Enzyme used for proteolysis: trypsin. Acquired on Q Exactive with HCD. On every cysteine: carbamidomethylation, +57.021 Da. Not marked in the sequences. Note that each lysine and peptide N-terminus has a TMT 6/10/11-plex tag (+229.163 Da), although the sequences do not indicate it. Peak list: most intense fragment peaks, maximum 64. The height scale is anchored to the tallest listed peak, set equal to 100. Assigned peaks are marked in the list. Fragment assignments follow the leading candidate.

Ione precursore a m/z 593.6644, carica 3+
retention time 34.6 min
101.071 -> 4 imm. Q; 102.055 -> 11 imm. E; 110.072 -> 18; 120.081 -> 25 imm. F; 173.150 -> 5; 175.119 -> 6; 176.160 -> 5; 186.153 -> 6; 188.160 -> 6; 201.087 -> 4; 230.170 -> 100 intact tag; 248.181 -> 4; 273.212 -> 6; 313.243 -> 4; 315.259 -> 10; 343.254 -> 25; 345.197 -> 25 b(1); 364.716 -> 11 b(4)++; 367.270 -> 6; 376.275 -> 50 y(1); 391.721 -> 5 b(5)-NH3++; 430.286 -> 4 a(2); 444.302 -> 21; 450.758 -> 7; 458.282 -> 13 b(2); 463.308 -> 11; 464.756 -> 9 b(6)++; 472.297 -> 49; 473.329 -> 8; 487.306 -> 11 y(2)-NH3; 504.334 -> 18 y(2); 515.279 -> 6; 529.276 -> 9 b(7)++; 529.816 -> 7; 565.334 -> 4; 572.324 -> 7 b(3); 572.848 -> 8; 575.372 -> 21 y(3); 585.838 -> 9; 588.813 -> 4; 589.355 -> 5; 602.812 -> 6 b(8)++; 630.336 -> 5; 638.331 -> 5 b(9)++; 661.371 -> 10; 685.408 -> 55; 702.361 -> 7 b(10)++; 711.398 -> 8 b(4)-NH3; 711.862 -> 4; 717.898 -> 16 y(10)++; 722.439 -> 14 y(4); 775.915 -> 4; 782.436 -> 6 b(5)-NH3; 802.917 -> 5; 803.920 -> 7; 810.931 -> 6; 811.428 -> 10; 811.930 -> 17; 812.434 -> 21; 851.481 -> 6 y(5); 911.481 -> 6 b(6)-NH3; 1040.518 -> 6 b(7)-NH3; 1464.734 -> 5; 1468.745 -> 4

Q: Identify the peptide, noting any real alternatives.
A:
1. DLNRAEEFAQK	high

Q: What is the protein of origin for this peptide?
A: Trans-1,2-dihydrobenzene-1,2-diol dehydrogenase (Dhdh, Q9DBB8), residues 38 to 48.

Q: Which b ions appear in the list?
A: b1, b2, b3, b4, b6, b7, b8, b9 and b10.

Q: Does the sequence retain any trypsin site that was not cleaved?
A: Yes: after R4 (1 in all).